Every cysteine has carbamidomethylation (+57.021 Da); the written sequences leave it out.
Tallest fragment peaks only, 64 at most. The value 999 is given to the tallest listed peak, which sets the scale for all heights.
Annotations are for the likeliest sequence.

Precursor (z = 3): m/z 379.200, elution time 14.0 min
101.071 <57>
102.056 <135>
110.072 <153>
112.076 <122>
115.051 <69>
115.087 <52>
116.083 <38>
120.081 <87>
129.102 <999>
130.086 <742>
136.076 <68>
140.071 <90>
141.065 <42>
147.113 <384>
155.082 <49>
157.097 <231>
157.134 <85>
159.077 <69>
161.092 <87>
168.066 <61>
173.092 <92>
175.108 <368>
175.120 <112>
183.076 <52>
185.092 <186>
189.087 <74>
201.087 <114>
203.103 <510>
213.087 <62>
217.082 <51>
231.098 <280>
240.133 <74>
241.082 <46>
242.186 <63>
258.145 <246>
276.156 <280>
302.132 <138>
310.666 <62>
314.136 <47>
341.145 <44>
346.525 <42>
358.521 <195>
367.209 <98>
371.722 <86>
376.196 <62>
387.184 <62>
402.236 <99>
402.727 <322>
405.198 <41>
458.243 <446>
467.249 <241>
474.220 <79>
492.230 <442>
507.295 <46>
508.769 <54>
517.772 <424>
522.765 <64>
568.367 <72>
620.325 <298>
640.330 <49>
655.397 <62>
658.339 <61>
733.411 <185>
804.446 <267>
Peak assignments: imm. E = 102.06, y1-H2O = 129.10, y1-NH3 = 130.09, y1 = 147.11, internal-EA-CO = 173.09, a2 = 175.11, internal-EA-H2O = 183.08, b2-H2O = 185.09, internal-SE-CO = 189.09, internal-EA = 201.09, b2 = 203.10, internal-TE-H2O = 213.09, internal-SE = 217.08, internal-TE = 231.10, internal-LK = 242.19, y2-H2O = 258.15, y2 = 276.16, internal-TEA = 302.13, y5++ = 310.67, b3-H2O = 314.14, y6++ = 367.21, y3-H2O = 387.18, y7++ = 402.73, y3 = 405.20, y8-H2O++ = 458.24, y8++ = 467.25, y4-H2O = 474.22, y4 = 492.23, y9-H2O++ = 508.77, y9++ = 517.77, y5 = 620.33, y6 = 733.41, y7 = 804.45
Candidates, best first:
* TTEALKSEEK, almost certain
Share of listed intensity explained: 76%; From protein: Centrosomal protein of 170 kDa (CEP170, Q5SW79); Protein's organism: Homo sapiens; Order not shown by the fragments: none

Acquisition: Organism(s): Homo sapiens. The peptides result from digestion with trypsin. The fragmentation method was HCD.